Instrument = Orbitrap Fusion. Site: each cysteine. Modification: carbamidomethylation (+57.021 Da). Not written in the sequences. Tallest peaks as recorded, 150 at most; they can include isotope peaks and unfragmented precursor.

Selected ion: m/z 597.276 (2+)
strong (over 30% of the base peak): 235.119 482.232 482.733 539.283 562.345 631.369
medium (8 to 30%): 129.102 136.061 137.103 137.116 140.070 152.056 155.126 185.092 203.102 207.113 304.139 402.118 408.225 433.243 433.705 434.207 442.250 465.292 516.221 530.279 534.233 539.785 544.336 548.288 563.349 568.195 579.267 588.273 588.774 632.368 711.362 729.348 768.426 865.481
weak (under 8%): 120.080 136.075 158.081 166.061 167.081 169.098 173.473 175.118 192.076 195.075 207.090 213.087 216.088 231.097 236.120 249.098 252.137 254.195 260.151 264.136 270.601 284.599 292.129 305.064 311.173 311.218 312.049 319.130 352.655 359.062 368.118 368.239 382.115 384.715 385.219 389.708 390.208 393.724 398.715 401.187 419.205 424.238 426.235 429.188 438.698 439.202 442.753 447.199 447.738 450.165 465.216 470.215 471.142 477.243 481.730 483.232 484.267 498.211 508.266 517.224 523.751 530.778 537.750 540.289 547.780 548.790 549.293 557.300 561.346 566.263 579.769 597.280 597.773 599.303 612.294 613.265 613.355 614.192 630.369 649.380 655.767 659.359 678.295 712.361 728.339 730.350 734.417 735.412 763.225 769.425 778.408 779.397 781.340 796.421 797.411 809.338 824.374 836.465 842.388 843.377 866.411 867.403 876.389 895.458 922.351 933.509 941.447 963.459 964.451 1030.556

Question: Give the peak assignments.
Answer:
m/z 155.126: y1 +K[+8.0142]
m/z 254.195: y2 +V
m/z 311.218: y3 +G
m/z 368.239: y4 +G
m/z 465.292: y5 +P
m/z 562.345: y6 +P
m/z 729.348: y7 +S[+79.9663]
m/z 866.411: y8 +H
m/z 433.705: y8²⁺
m/z 963.459: y9 +P
m/z 482.232: y9²⁺
m/z 231.097: b2 +ET
m/z 465.216: b4 +PH
m/z 137.116: y1-H2O
m/z 631.369: y7-H3PO4
m/z 768.426: y8-H3PO4
m/z 384.715: y8-H3PO4²⁺
m/z 865.481: y9-H3PO4
m/z 433.243: y9-H3PO4²⁺
m/z 523.751: y10-H2O²⁺
m/z 213.087: b2-H2O
m/z 447.199: b4-H2O
m/z 534.233: b5-H3PO4
m/z 614.192: b5-H2O
m/z 728.339: b7-H3PO4
m/z 842.388: b9-H3PO4
m/z 922.351: b9-H2O
m/z 941.447: b10-H3PO4
m/z 203.102: a2
m/z 548.288: p-H3PO4²⁺
m/z 588.273: p-H2O²⁺
m/z 597.280: p²⁺
m/z 235.119: internal PH
m/z 252.137: internal PPG
m/z 305.064: internal HS[+79.9663]
m/z 311.173: internal PGGV
m/z 402.118: internal PHS[+79.9663]
m/z 408.225: internal PPGGV
m/z 236.120: internal PH+i
m/z 385.219: y8-H3PO4²⁺+i
m/z 434.207: y8²⁺+i
m/z 482.733: y9²⁺+i
m/z 483.232: y9²⁺+2i
m/z 548.790: p-H3PO4²⁺+i
m/z 549.293: p-H3PO4²⁺+2i
m/z 563.349: y6+i
m/z 588.774: p-H2O²⁺+i
m/z 597.773: p²⁺+i
m/z 632.368: y7-H3PO4+i
m/z 730.350: y7+i
m/z 769.425: y8-H3PO4+i
m/z 867.403: y8+i
m/z 964.451: y9+i

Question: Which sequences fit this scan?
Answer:
* ETPHS[+79.9663]PPGGVK[+8.0142] [0.99]

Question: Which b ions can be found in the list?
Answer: b2 and b4.